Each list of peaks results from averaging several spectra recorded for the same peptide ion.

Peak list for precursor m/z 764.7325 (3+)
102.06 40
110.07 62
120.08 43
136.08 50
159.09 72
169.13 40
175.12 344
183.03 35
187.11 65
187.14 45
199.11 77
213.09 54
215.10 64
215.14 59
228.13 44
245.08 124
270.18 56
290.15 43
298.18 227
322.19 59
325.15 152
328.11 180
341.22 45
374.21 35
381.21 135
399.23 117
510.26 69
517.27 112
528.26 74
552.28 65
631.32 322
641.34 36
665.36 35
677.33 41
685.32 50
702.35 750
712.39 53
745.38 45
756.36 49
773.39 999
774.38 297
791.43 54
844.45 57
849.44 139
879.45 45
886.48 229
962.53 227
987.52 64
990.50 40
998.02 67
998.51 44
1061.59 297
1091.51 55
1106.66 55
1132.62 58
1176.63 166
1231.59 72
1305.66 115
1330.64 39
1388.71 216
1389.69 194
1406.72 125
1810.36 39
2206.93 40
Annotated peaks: 175.12 y_1 +R, 290.15 y_2 +D, 517.27 y_4 +NL, 631.32 y_5 +N, 702.35 y_6 +A, 773.39 y_7 +A, 886.48 y_8 +L, 987.52 y_9 +T, 1231.59 y_11 +DE, 1330.64 y_12 +V, 998.02 y_18^2+, 199.11 b_2 +[+27.9949]-VA, 298.18 b_3 +V, 399.23 b_4 +T, 528.26 b_5 +E, 641.34 b_6 +L, 712.39 b_7 +A, 849.44 b_8 +H, 962.53 b_9 +I, 1061.59 b_10 +V, 1176.63 b_11 +D, 1305.66 b_12 +E, 1406.72 b_13 +T, 685.32 y_6-NH3, 756.36 y_7-NH3, 381.21 b_4-H2O, 510.26 b_5-H2O, 1388.71 b_13-H2O, 879.45 b_17-H2O^2+, 270.18 a_3, 187.11 VD-CO internal, 187.14 TL-CO internal, 215.10 VD internal, 215.14 TL internal, 228.13 NL internal, 245.08 DE internal, 322.19 LAH internal, 102.06 imm E, 110.07 imm H, 774.38 y_7 isotope, 998.51 y_18^2+ isotope
Leading candidate: [+27.9949]-VAVTELAHIVDETLAANNLDR (almost certain)
Elemental formula: C98H162N28O35
Cleavages seen: 18 of 20
Residues whose order the peaks leave open: V1-A2, N18-L19

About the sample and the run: The origin of the sample is Escherichia coli. Peptide fragmentation: HCD.